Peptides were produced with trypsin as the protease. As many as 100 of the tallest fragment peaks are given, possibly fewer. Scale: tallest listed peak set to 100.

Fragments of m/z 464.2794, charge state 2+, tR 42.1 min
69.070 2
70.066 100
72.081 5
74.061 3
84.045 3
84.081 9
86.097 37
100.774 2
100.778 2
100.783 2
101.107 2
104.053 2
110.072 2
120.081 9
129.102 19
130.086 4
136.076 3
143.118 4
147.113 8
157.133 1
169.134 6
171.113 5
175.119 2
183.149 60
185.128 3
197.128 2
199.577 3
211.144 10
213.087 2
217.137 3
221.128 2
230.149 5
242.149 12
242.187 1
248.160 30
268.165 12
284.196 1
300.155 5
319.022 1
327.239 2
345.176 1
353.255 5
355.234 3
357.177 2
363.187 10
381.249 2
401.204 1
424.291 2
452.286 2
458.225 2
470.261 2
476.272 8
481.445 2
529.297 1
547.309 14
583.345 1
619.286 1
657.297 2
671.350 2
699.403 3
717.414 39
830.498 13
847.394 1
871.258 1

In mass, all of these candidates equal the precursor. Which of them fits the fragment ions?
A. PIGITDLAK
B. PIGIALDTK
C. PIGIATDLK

Option B. The matched b and y ions number 7 for A, 11 for B and 9 for C.

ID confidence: 99%
Annotation:
imm(P) 70.066
a2 183.149
y7 717.414
imm(L/I) 86.097
y2 248.160
y1-18 129.102
y5 547.309
y8 830.498
b3 268.165
int GIA 242.149
b2 211.144
y3 363.187
imm(K-17) 84.081
y4 476.272
y1 147.113
y2-18 230.149
a4 353.255
int IG 171.113
int ALD 300.155
y1-17 130.086
int IG-28 143.118
imm(T) 74.061
y7-18 699.403
int IA 185.128
int IGIA 355.234
b5 452.286
a5 424.291
imm(K) 101.107
b4 381.249
y3-18 345.176
int IGI 284.196
int ALDT 401.204
y5-18 529.297
int IA-28 157.133